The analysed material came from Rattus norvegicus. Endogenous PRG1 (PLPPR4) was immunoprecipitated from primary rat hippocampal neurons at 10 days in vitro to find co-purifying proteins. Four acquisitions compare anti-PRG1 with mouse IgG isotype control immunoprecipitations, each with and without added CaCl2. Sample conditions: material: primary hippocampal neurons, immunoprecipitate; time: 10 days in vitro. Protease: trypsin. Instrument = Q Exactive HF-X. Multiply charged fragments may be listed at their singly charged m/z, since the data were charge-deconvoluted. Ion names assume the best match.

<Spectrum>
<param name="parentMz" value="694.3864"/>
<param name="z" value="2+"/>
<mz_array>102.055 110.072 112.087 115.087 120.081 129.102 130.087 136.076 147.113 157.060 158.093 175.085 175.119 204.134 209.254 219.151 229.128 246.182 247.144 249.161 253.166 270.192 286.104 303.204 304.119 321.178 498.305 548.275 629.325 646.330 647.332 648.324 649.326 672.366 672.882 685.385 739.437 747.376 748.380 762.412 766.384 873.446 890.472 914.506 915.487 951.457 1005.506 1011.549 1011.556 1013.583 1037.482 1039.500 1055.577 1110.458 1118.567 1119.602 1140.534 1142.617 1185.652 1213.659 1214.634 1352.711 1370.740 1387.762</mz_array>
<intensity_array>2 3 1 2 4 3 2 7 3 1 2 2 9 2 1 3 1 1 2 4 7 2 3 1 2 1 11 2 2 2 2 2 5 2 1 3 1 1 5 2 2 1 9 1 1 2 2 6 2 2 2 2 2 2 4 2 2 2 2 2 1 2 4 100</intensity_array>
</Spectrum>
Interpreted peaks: y1 +R at 175.119; y5 at 548.275; y6 +T at 649.326; y7 +L at 762.412; y8 +Q at 890.472; y9 +D at 1005.506; y10 +L at 1118.567; b2 +LR at 270.192; b4 +LD at 498.305; b6 +QL at 739.437; b9 +TTN at 1055.577; b10 +S at 1142.617; b11 +A at 1213.659; y1-NH3 at 158.093; y2-NH3 at 229.128; y8-NH3 at 873.446; y11-NH3++ at 629.325; b2-NH3 at 253.166; a11 at 1185.652; precursor-H2O++ at 685.385; precursor at 1387.762; imm R-NH3 at 112.087
Peptide call: LRLDQLTTNSAR
Conf.: 99%
Modified residues: none
Chemical formula: C57H102N20O20
Error: +0.2 ppm
Bond coverage: 9 of 11
Source protein: Glial fibrillary acidic protein (Gfap, P47819)
Location: 123-134
Protein's organism: Rattus norvegicus
Precursor neutral mass: 1386.758 Da
Residues whose order the peaks leave open: L1-R2, T8-N9